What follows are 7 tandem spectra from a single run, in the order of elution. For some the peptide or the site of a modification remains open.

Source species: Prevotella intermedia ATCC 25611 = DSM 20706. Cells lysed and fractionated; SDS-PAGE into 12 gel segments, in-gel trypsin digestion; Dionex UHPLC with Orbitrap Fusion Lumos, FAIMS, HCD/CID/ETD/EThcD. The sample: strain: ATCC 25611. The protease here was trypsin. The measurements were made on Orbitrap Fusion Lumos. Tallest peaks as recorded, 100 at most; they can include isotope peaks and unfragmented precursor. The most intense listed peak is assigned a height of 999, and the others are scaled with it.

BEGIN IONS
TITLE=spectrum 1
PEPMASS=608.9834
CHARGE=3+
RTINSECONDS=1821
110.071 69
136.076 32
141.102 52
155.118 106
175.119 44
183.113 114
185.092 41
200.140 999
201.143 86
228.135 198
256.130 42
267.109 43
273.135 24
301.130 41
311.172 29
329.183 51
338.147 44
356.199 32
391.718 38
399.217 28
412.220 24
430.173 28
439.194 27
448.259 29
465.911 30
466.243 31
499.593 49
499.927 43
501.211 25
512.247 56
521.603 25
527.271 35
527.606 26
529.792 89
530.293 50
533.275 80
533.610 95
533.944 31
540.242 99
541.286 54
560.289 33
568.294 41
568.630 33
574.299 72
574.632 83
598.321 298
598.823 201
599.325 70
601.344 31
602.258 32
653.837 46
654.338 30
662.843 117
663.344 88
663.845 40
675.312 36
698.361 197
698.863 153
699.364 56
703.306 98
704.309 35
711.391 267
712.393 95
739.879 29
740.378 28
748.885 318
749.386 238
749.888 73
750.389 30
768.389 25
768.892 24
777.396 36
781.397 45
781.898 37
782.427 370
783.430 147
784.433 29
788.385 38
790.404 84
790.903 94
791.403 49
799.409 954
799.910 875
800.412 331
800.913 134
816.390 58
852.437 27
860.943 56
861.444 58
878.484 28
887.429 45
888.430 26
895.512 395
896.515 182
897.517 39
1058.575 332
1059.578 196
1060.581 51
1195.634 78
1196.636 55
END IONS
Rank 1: NITTAEHYLAGIH(+57.02)ATR
Est. probability: 75%
Assignments:
ion	m/z
a2	200.140
y14(2+)	799.409
y14(2+)+i	799.910
y8	895.512
y7	782.427
y9	1058.575
y14(2+)+2i	800.412
y13(2+)	748.885
y10(2+)	598.321
y6	711.391
y13(2+)+i	749.386
y10(2+)+i	598.823
b2	228.135
y12(2+)	698.361
y9+i	1059.578
y8+i	896.515
y12(2+)+i	698.863
y7+i	783.430
y14(2+)+3i	800.913
y11(2+)	662.843
y6+i	712.393
y14(3+)+i	533.610
y14-NH3(2+)	790.903
y9(2+)	529.792
y11(2+)+i	663.344
a2+i	201.143
y14-H2O(2+)	790.404
y14(3+)	533.275
y10	1195.634
y13(2+)+2i	749.888
y10(2+)+2i	599.325
imm(H)	110.071
y12(2+)+2i	699.364
y10+i	1196.636
y4	541.286
y9+2i	1060.581
b3	329.183
y9(2+)+i	530.293
y14-NH3(2+)+i	791.403
y13(3+)	499.593
y11-H2O(2+)	653.837
internal AEH	338.147
y1	175.119
internal EH	267.109
y13(3+)+i	499.927
internal HY	301.130
y11(2+)+2i	663.845
y8+2i	897.517
y7(2+)	391.718
y6(2+)	356.199
imm(Y)	136.076
y14(3+)+2i	533.944
y11-H2O(2+)+i	654.338
y13(2+)+3i	750.389
y8(2+)	448.259
b13(2+)	739.879
y7+2i	784.433
b3-H2O	311.172
b13(2+)+i	740.378
internal EHY	430.173
y8-NH3	878.484
internal TAEH	439.194
internal AEHY	501.211
internal HY-CO	273.135
b4-H2O	412.220

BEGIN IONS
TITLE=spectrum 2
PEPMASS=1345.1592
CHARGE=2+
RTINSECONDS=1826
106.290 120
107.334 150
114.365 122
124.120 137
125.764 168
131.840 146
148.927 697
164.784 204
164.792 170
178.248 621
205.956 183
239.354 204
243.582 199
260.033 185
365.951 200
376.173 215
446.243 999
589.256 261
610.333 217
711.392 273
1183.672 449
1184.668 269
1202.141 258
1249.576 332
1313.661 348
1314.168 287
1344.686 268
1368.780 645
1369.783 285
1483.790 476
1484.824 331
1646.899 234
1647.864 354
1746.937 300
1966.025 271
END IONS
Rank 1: GGIYGEM(+15.99)GYVYN(+0.98)GKPVYLHKPMAK
Est. probability: 45%
Alternative assignments: GGLYGEM(+15.99)GYVYN(+0.98)GKPVYLHKPMAK, 45%
These differ only by I and L, which have the same mass.
Assignments (first sequence):
ion	m/z
y4	446.243
y12	1368.780
y13	1483.790
y10	1183.672
y12+i	1369.783
y6	711.392
y17	1966.025
y10+i	1184.668
y14	1646.899
internal PVYLH	610.333

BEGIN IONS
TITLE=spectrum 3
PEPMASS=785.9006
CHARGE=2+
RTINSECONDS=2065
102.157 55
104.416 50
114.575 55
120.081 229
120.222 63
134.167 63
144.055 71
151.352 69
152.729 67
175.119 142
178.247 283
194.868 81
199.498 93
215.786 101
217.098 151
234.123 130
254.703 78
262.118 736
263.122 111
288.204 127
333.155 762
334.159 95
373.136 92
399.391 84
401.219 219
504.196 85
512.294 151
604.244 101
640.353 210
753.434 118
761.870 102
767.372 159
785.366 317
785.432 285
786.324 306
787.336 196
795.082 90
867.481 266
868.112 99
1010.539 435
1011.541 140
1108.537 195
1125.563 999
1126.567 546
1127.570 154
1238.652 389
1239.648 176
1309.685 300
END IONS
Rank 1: FNAIDE(+14.02)NLQSHLR
Est. probability: 90%
Error: -2.1 ppm
Residues the ladder does not order: F1-N2, S10-H11
Assignments:
ion	m/z
y9	1125.563
b3	333.155
b2	262.118
y9+i	1126.567
y8	1010.539
y10	1238.652
y11	1309.685
y7	867.481
imm(F)	120.081
y5	640.353
y9-NH3	1108.537
y10+i	1239.648
y9+2i	1127.570
y4	512.294
y1	175.119
y8+i	1011.541
a2	234.123
y2	288.204
y6	753.434
b2+i	263.122
b3+i	334.159
internal DE(+14.02)N	373.136

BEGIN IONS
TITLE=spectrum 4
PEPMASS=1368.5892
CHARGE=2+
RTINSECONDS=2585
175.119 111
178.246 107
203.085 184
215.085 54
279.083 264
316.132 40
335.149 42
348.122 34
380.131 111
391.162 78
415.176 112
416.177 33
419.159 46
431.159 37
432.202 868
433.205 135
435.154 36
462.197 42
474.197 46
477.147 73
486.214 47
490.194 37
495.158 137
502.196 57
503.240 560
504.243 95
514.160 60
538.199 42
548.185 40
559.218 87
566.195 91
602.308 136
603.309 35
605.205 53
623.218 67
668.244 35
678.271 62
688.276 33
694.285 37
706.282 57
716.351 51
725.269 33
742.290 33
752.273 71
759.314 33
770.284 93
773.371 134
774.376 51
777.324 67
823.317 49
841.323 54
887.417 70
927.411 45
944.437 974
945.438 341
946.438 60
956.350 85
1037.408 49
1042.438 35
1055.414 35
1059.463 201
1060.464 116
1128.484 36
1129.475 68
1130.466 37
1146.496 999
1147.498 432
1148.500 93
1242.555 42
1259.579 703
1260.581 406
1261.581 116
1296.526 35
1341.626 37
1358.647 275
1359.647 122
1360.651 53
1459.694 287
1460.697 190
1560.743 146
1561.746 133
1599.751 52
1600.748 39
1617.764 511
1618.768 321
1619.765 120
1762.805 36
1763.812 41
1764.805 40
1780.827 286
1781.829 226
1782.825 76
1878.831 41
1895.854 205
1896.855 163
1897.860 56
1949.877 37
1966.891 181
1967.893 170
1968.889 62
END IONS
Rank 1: MM(+15.99)TDGGFADYGTNVISDGNGNVAPC(+57.02)R isolated at M+1
Est. probability: 90%
Residues the ladder does not order: M1-M2, G5-N13
Assignments:
ion	m/z
y11	1146.496
y9	944.437
y3	432.202
y12	1259.579
y4	503.240
y11+i	1147.498
y12+i	1260.581
y9+i	945.438
y13	1358.647
b2	279.083
y10	1059.463
b4	495.158
y5	602.308
y3+i	433.205
y7	773.371
y13+i	1359.647
y12+2i	1261.581
y10+i	1060.464
y3-NH3	415.176
y1	175.119
b3	380.131
y4+i	504.243
y11+2i	1148.500
internal GFAD	391.162
b4-H2O	477.147
y8	887.417
y11-NH3	1129.475
y9+2i	946.438
b2-CH4SO	215.085
y13+2i	1360.651
y7+i	774.376
y6	716.351
y4-NH3	486.214
y9-NH3	927.411
y12-NH3	1242.555
y2	335.149
b3-CH4SO	316.132
b4-CH4SO	431.159
y13-NH3	1341.626
y11-H2O	1128.484
y10-NH3	1042.438
y5+i	603.309
y3-NH3+i	416.177

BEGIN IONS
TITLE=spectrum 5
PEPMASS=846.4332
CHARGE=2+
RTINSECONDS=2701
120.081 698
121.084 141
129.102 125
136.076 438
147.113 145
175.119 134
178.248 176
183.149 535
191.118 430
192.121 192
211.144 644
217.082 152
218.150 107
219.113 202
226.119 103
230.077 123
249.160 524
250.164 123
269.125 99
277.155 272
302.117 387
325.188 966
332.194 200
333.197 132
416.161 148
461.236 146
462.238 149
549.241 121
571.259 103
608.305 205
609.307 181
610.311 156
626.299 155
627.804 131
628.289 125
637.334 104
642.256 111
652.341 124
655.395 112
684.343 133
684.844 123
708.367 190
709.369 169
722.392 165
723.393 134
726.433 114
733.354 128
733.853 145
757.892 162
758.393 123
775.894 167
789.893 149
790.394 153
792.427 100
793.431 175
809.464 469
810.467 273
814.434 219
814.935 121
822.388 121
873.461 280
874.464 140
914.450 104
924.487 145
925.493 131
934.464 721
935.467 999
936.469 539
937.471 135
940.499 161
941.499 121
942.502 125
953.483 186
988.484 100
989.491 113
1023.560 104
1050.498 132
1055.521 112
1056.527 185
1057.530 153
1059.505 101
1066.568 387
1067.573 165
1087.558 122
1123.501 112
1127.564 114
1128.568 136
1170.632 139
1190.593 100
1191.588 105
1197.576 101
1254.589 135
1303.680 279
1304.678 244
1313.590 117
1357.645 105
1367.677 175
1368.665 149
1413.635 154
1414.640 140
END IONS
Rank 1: VGVEAFVDPAGNIVM(+15.99)R isolated at M+2
Est. probability: 45%
Assignments:
ion	m/z
imm(F)	120.081
y8-CH4SO	809.464
y8	873.461
y8-CH4SO+i	810.467
y9-CH4SO	924.487
imm(F)+i	121.084
y8+i	874.464
y11-CH4SO	1170.632
y1	175.119
y9-CH4SO+i	925.493
a2	129.102
y10	1087.558
y9+i	989.491
y10-CH4SO	1023.560
y9	988.484

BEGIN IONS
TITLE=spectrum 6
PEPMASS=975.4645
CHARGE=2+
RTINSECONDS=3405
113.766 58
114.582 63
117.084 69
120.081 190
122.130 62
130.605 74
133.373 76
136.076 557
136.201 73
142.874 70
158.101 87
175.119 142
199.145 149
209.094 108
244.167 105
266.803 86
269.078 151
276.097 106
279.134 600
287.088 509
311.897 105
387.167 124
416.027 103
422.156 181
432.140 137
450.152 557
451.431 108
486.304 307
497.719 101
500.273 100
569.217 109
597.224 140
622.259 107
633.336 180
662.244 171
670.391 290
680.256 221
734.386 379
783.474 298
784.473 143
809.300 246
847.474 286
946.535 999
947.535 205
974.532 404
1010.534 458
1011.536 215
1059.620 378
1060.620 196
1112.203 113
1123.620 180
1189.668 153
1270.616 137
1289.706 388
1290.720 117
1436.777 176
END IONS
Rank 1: (+42.01)-EDYFTEIYITM(+15.99)PTLR
Est. probability: 85%
Error: +0.8 ppm
From protein: Putative auto-transporter adhesin head GIN domain-containing protein (CTM53_05775, A0AAJ3VF56)
Residues the ladder does not order: E1-D2, T5-E6, P12-L14
Assignments:
ion	m/z
y8-CH4SO	946.535
imm(Y)	136.076
b3	450.152
b2	287.088
y8	1010.534
y11-CH4SO	1289.706
y6	734.386
y9-CH4SO	1059.620
y4	486.304
y7-CH4SO	783.474
y6-CH4SO	670.391
y7	847.474
b6-H2O	809.300
b5-H2O	680.256
y8+i	1011.536
y8-CH4SO+i	947.535
y9-CH4SO+i	1060.620
imm(F)	120.081
a3	422.156
y5	633.336
y9	1123.620
y12-CH4SO	1436.777
b2-H2O	269.078
y7-CH4SO+i	784.473
y1	175.119
b4	597.224
b3-H2O	432.140
y11-CH4SO+i	1290.720

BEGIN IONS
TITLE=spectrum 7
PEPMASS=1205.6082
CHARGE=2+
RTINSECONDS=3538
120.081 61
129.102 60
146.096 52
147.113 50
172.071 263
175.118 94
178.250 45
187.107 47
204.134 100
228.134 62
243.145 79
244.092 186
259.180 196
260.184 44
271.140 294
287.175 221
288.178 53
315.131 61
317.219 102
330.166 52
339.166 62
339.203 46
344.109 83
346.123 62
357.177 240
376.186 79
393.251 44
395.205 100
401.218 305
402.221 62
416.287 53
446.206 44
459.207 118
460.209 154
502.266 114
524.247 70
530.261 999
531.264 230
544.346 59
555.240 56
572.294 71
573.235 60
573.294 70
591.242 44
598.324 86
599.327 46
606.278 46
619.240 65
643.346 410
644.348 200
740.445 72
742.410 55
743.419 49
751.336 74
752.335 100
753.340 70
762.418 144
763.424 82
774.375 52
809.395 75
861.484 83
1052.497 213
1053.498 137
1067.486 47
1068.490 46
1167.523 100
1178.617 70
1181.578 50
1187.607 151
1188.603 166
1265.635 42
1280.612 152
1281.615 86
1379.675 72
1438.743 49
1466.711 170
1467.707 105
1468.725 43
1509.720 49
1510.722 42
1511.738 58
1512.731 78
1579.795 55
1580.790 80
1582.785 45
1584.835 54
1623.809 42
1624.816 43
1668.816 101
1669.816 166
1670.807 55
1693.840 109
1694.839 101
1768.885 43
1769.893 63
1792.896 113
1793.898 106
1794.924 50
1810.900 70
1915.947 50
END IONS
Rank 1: (+26.02)-IFNELVSTNTSSTEVSMQVIGK
Est. probability: 90%
Error: -3.3 ppm
Residues the ladder does not order: I1-F2, S7-T10, S12-E14, S16-M17
Assignments:
ion	m/z
b4	530.261
b5	643.346
b3	401.218
internal NEL	357.177
b4+i	531.264
b2	287.175
b5+i	644.348
a2	259.180
y16+i	1669.816
y7	762.418
a4	502.266
y3	317.219
y16	1668.816
y2	204.134
y8	861.484
y7+i	763.424
y11	1178.617
internal NEL-H2O	339.166
b3+i	402.221
imm(F)	120.081
y1-H2O	129.102
y5	544.346
b6	742.410
y16+2i	1670.807
y4	416.287
b2+i	288.178
internal TEV	330.166
y1	147.113
b6+i	743.419
y2-NH3	187.107
internal VSMQ	446.206
a2+i	260.184
y12	1265.635